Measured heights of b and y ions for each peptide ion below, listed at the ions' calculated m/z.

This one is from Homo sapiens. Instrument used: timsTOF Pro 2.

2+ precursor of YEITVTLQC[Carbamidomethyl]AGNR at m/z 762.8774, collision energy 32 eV
293.113 155 b2
406.197 646 b3
417.220 718 y4
507.245 550 b4
577.251 700 y5
606.313 508 b5
705.310 467 y6
707.361 730 b6
818.394 951 y7
919.441 999 y8
948.504 60 b8
1018.510 622 y9
1119.557 718 y10
1232.642 455 y11
1361.684 467 y12

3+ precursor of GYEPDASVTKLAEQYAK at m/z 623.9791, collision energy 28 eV
221.092 934 b2
633.251 715 b6
654.862 999 y12(2+)
709.352 579 y6
712.375 519 y13(2+)
760.901 955 y14(2+)
822.436 530 y7
825.423 535 y15(2+)
1051.578 540 y9

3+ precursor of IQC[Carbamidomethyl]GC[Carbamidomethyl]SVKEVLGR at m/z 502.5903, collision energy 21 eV
242.150 119 b2
345.224 149 y3
444.269 181 y8(2+)
444.293 190 y4
459.202 99 b4
524.284 198 y9(2+)
531.739 122 b9(2+)
552.795 112 y10(2+)
573.336 157 y5
632.810 999 y11(2+)
696.840 384 y12(2+)
701.430 250 y6
805.333 83 b7
887.531 86 y8

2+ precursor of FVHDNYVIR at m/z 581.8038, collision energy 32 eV
384.203 593 b3
387.271 774 y3
550.335 400 y4
613.273 574 b5
664.378 793 y5
776.336 554 b6
779.405 999 y6
875.405 683 b7
916.464 954 y7
1015.532 271 y8

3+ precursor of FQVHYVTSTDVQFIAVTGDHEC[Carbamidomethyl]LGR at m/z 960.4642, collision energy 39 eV
438.224 911 b7(2+)
512.262 841 b4
522.730 892 y9(2+)
572.264 348 y10(2+)
664.325 892 y12(2+)
675.325 613 b5
703.341 538 b12(2+)
774.393 474 b6
776.875 999 b13(2+)
801.888 405 y14(2+)
918.470 948 b16(2+)
943.405 411 y8
959.460 740 y17(2+)
962.473 955 b8
1044.453 759 y9
1053.500 626 y19(2+)
1055.018 63 b19(2+)
1143.521 474 y10
1184.566 158 y21(2+)
1214.558 961 y11
1327.642 525 y12
1405.675 430 b12
1552.743 847 b13
1602.769 557 y14

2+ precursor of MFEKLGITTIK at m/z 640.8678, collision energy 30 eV
279.116 660 b2
408.159 228 b3
462.292 588 y4
575.376 211 y5
632.398 500 y6
649.338 910 b5
745.482 999 y7
819.443 594 b7
873.577 833 y8
1002.619 644 y9
1021.539 416 b9
1134.623 228 b10
1149.688 377 y10

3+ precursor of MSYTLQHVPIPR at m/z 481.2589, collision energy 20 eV
272.172 444 y2
480.293 599 y8(2+)
480.734 595 b8(2+)
482.309 610 y4
483.191 556 b4
530.817 501 y9(2+)
581.377 436 y5
596.275 371 b5
612.348 599 y10(2+)
655.864 999 y11(2+)
846.494 408 y7
861.392 69 b7
960.461 299 b8
1060.626 310 y9

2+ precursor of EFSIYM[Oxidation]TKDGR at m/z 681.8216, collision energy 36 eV
232.140 447 y2
277.118 319 b2
347.167 196 y3
364.150 999 b3
475.262 509 y4
477.234 564 b4
576.310 533 y5
723.345 411 y6
886.409 576 y7
888.381 257 b7
999.493 61 y8
1086.525 435 y9
1188.524 441 b10

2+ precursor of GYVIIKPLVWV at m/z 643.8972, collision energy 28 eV
221.092 999 b2
304.166 638 y2
320.160 859 b3
433.245 655 b4
546.329 582 b5
613.371 527 y5
674.424 404 b6
741.466 629 y6
771.476 319 b7
854.550 884 y7
884.560 544 b8
967.634 761 y8
983.629 918 b9
1066.702 323 y9
1169.708 412 b10

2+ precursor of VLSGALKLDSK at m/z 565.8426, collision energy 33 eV
590.351 999 y5
703.435 544 y6
774.472 464 y7
831.493 366 y8
918.525 455 y9
1031.609 749 y10

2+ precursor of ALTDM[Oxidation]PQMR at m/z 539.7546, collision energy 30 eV
531.271 801 y4
678.306 603 y5
793.333 405 y6
894.381 999 y7
1007.465 380 y8

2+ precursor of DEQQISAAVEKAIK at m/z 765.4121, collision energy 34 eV
373.135 954 b3
459.329 164 y4
501.194 954 b4
588.372 999 y5
614.278 604 b5
687.440 656 y6
701.310 716 b6
758.477 723 y7
829.514 470 y8
843.384 858 b8
916.546 924 y9
942.453 581 b9
1029.630 425 y10
1157.689 671 y11
1285.747 574 y12
1383.711 432 b13

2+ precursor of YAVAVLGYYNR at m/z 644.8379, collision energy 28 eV
235.108 563 b2
289.162 415 y2
334.176 647 b3
405.213 302 b4
452.225 223 y3
504.282 535 b5
615.289 101 y4
617.366 202 b6
672.310 999 y5
674.387 417 b7
785.394 509 y6
884.462 331 y7
955.500 249 y8
1000.514 284 b9
1054.568 195 y9
1125.605 162 y10